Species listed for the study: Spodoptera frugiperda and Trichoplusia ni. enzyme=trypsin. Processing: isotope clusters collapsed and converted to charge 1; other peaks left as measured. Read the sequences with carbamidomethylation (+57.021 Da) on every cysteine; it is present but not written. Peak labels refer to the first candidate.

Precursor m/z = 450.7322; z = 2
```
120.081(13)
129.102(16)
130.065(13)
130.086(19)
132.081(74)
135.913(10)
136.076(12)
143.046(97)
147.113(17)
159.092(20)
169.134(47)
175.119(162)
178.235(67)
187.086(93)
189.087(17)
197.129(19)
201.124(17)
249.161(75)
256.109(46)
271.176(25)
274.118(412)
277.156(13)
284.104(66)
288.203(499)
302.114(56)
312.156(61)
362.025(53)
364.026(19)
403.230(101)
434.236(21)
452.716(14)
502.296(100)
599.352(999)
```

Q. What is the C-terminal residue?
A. Arginine, symbol R.

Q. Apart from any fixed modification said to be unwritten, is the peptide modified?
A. The answer is no.

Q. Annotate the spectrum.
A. 159.092 immonium W | 169.134 internal PV-CO | 175.119 y1 | 197.129 internal PV | 271.176 y2-NH3 | 274.118 a2 | 284.104 b2-H2O | 288.203 y2 | 302.114 b2 | 312.156 internal PVD | 403.230 y3 | 502.296 y4 | 599.352 y5

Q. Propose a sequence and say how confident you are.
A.
1. DWPVDIR (prob. 0.99)